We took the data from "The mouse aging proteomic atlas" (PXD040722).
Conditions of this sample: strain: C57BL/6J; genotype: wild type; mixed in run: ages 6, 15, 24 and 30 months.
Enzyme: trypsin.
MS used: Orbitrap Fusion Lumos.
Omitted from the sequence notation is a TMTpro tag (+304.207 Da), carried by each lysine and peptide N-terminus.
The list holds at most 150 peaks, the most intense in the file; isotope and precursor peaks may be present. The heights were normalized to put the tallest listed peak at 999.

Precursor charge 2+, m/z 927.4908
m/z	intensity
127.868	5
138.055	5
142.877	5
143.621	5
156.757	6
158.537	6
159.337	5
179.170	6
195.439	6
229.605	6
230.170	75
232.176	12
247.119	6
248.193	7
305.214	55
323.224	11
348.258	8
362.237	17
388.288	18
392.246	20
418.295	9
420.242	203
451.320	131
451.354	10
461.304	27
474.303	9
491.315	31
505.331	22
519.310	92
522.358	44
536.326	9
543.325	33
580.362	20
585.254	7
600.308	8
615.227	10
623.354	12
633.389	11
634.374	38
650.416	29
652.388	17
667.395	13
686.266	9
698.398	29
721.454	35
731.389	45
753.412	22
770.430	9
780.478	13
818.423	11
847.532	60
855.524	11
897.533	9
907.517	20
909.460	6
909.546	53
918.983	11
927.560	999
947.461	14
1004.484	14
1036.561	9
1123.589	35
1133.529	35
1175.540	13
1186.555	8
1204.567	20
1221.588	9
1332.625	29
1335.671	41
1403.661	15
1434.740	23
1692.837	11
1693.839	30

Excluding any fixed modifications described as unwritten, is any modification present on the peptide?
The answer is no.

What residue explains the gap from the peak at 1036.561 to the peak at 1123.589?
The gap is 87.028, which matches serine (S), residue mass 87.032.

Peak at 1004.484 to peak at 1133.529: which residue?
The peaks are 129.045 apart, matching glutamate (E) with residue mass 129.043.

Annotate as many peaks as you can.
451.320 -> y1; 522.358 -> y2; 650.416 -> y3; 721.454 -> y4; 907.517 -> y6; 1036.561 -> y7; 1123.589 -> y8; 1335.671 -> y10; 1434.740 -> y11; 420.242 -> b1; 519.310 -> b2; 731.389 -> b4; 818.423 -> b5; 947.461 -> b6; 1004.484 -> b7; 1133.529 -> b8; 1204.567 -> b9; 1332.625 -> b10; 1403.661 -> b11; 505.331 -> y2-NH3; 633.389 -> y3-NH3; 1221.588 -> y9-NH3; 1186.555 -> b9-H2O; 392.246 -> a1; 491.315 -> a2; 918.983 -> precursor-NH3++; 615.227 -> int PDSEGE; 305.214 -> whole tag

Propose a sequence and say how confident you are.
DVPDSEGEAQAK, probability 0.99

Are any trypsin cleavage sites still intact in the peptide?
Count: 0.

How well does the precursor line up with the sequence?
The deviation from the calculated m/z of 927.4905 is +0.4 ppm.

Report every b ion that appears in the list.
b1, b2, b4, b5, b6, b7, b8, b9, b10 and b11.

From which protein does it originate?
3-hydroxyacyl-CoA dehydrogenase type-2 (Hsd17b10, A2AFQ2), residues 41 to 52.